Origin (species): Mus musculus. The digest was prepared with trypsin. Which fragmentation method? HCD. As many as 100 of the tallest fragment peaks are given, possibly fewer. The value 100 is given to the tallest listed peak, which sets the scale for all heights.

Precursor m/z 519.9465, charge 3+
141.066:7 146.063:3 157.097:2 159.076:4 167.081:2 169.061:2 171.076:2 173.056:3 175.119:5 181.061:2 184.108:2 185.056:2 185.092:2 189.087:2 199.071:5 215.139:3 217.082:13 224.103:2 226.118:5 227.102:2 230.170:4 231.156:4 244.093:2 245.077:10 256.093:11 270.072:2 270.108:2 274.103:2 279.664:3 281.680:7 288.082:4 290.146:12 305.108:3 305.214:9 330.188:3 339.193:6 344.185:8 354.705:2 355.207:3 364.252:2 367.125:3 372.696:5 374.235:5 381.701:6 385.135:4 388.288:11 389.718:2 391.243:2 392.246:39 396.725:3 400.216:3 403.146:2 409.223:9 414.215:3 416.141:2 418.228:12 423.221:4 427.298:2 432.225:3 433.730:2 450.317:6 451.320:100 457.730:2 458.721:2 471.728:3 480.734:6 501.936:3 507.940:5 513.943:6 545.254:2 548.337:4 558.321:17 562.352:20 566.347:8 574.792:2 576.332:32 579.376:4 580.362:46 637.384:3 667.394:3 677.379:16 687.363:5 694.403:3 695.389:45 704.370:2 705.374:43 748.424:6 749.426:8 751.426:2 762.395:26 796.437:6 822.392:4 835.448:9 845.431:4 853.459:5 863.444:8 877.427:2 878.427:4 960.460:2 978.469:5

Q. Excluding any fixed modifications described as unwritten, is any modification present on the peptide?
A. Yes: a TMTpro tag on the N-terminus and a TMTpro tag on K9.

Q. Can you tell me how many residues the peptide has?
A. Peptide length = 9 residues.

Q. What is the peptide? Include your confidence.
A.
1. [+304.2071]-SPSEGTDEK[+304.2071], 99%

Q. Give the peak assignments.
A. internal GT-H2O 141.066, internal PS-CO 157.097, internal GT 159.076, internal PS-H2O 167.081, internal PS 185.092, internal SE-CO 189.087, internal SE-H2O 199.071, internal SE 217.082, internal DE 245.077, internal SEG-H2O 256.093, internal SEG 274.103, y2-H2O^2+ 281.680, cleaved tag 305.214, y3-H2O^2+ 339.193, a1 364.252, y4-H2O^2+ 389.718, b1 392.246, internal EGTD 403.146, y5-H2O^2+ 418.228, y1 451.320, prec-H2O^3+ 513.943, a3 548.337, b3-H2O 558.321, y2-H2O 562.352, y8-H2O^2+ 574.792, b3 576.332, y2 580.362, y3-H2O 677.379, b4-H2O 687.363, y3 695.389, b4 705.374, b5 762.395, y4 796.437, y5-H2O 835.448, b6-H2O 845.431, y5 853.459, b6 863.444, b7-H2O 960.460, b7 978.469

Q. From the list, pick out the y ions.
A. y1, y2, y3, y4 and y5.

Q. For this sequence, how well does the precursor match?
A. The error is -0.2 ppm relative to the theoretical m/z of 519.9466.

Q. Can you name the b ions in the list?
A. b1, b3, b4, b5, b6 and b7.